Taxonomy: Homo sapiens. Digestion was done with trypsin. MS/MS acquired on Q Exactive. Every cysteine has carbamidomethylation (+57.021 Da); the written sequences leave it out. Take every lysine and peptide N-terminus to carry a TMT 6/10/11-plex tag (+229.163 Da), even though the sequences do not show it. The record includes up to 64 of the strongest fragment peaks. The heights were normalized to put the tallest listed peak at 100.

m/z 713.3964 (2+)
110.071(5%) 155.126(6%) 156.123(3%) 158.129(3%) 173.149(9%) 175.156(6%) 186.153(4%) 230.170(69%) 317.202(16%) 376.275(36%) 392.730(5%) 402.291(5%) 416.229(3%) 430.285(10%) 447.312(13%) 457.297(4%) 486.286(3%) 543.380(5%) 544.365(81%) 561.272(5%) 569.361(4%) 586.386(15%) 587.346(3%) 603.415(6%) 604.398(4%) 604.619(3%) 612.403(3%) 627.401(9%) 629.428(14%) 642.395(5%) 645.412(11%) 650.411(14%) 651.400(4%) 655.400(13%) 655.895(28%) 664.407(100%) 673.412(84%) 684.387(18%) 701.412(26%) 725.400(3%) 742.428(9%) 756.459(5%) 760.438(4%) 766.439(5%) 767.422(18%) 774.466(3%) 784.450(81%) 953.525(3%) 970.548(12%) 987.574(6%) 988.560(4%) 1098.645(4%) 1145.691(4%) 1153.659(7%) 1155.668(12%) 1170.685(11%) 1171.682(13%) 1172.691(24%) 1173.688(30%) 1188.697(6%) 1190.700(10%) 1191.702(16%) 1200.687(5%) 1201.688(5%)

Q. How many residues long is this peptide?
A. It contains 8 residues.

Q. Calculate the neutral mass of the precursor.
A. It is 1424.778 Da, since (m/z − 1.00728) × 2 gives that value.

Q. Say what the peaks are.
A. y_1 +K 376.275, y_2 +A 447.312, y_3 +P 544.365, b_1 +S 317.202, b_2 +I 430.285, b_3 +R 586.386, b_4 +D 701.412, y_4-H3PO4 627.401, y_5-H3PO4 742.428, b_3-NH3 569.361, b_4-NH3 684.387, b_5-H3PO4 784.450, b_5-H3PO4++ 392.730, a_2 402.291, precursor-H3PO4++ 664.407, whole tag 230.170

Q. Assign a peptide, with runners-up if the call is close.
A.
- SIRDT[Phospho]PAK (almost certain, 99%)

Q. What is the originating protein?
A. Nucleophosmin (NPM1, P06748), residues 195 to 202.